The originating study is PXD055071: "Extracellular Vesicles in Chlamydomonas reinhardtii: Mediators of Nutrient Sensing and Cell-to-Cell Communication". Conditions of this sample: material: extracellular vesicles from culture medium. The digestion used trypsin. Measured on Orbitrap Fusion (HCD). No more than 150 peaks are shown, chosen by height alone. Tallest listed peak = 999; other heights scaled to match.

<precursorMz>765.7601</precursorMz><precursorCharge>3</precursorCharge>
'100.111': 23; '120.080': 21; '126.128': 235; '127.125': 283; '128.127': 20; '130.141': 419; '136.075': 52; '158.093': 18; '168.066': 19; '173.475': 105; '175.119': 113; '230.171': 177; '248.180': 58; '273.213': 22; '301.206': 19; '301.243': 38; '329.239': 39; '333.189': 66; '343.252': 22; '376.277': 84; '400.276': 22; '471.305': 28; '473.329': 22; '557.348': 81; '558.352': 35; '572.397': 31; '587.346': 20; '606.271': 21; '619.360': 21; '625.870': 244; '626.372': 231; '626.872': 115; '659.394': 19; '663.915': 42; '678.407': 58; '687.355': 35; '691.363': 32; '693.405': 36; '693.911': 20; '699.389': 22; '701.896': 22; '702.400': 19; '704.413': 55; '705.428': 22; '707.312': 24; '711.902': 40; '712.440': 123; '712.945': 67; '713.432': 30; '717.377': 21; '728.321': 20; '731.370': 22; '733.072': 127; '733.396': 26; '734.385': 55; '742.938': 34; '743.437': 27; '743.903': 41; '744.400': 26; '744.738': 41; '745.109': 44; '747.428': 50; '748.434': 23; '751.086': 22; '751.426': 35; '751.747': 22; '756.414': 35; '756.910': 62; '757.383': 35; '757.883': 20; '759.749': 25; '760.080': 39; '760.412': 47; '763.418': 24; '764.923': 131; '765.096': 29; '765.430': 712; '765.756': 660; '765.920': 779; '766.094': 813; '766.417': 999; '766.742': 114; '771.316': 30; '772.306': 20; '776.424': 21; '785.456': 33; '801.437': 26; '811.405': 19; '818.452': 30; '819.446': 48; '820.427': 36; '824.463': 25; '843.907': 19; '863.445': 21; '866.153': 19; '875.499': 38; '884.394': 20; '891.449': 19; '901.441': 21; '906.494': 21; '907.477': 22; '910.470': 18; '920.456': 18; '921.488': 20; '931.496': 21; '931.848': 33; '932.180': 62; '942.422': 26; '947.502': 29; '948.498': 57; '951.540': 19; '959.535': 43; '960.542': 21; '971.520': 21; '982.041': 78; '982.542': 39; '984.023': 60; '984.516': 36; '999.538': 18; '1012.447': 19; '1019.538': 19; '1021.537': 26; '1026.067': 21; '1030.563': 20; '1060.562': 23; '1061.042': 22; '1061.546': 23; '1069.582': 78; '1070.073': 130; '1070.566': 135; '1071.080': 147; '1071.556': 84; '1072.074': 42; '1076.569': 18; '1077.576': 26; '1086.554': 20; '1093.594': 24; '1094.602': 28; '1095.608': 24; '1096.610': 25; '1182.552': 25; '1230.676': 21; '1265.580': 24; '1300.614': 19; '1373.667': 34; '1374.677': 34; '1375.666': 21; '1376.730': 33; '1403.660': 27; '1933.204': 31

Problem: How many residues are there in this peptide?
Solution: The peptide has 16 residues.

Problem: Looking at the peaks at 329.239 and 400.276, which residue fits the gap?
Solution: For a gap of 71.037, the match is alanine (A), with residue mass 71.037.

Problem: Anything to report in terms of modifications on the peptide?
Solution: Yes, this peptide has a TMT 6/10/11-plex tag on the N-terminus and a TMT 6/10/11-plex tag on K7.

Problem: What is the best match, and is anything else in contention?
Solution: (+229.16)-VALQEEK(+229.16)EVYTVDSAR
Confidence in the match: 0.98

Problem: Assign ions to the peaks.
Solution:
- 175.119: y(1)
- 333.189: y(3)
- 811.405: y(7)
- 910.470: y(8)
- 763.418: y(11)++
- 948.498: y(14)++
- 984.023: y(15)++
- 329.239: b(1)
- 400.276: b(2)
- 693.405: b(8)++
- 742.938: b(9)++
- 824.463: b(10)++
- 982.041: b(13)++
- 158.093: y(1)-NH3
- 301.243: a(1)
- 759.749: prec-H2O+++
- 760.080: prec-NH3+++
- 765.756: prec+++
- 136.075: imm Y
- 230.171: whole tag
- 126.128: tag reporter
- 127.125: tag reporter
- 128.127: tag reporter
- 130.141: tag reporter
- 693.911: b(8)++ isotope
- 743.437: b(9)++ isotope
- 760.412: prec-NH3+++ isotope
- 766.094: prec+++ isotope
- 982.542: b(13)++ isotope
- 984.516: y(15)++ isotope

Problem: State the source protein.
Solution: thermospermine synthase (SPS1m, D5LAY0), residues 290 to 305 (other genes whose proteins hold it: 1).

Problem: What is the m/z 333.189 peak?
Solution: Ion: y(3). m/z: 333.189. Corresponds to the last 3 residues (SAR), charge 1+.

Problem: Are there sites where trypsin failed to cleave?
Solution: 1 missed: after K7.